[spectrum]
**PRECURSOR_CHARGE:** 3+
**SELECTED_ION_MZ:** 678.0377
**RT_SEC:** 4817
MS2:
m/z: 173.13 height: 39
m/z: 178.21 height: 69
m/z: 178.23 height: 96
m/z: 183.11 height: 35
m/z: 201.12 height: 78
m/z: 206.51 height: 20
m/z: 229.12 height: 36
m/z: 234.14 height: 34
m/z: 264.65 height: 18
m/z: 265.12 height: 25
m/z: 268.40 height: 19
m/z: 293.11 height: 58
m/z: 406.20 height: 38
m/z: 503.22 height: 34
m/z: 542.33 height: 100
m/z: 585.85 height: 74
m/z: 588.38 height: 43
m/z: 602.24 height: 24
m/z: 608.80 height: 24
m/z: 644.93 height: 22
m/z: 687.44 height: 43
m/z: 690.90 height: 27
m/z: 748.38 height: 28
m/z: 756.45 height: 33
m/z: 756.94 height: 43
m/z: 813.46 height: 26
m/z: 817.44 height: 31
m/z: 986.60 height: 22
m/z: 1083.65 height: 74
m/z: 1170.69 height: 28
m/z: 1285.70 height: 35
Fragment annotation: {"a2+": 201.12, "b2+": 229.12, "y2+": 234.14, "internal YE-CO": 265.12, "internal YE": 293.11, "internal YEL": 406.20, "b4-H2O+": 503.22, "y9++": 542.33, "y10++": 585.85, "y5+": 588.38, "y6+": 687.44, "y12-H2O++": 690.90, "y13++": 756.45, "y13++ M+1": 756.94, "y8+": 986.60, "y9+": 1083.65, "y10+": 1170.69, "y11+": 1285.70}
Candidate peptides:
* EVYELLDSPGK(+114.04)VLLQSK, probability 99%
Modifications: a diglycine remnant of ubiquitin on K11; Calculated mass: 2031.0888 Da; Matched intensity: 65%; Bond coverage: 9 of 16; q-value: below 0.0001; Residues the ladder does not order: E1-V2, Y3-E4, G10-K11, L13-Q15, S16-K17

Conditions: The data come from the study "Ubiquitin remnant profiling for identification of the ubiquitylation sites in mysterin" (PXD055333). Sample organism: Homo sapiens. Experimental condition: strain: HEK293T; material: cells; genotype: mysterin ATPase mutant (K2426A/K2775A) overexpression; extract: K-ε-GG ubiquitin remnant peptide enrichment. Cleaved with trypsin. Spectra were recorded on Orbitrap Fusion Lumos using HCD fragmentation.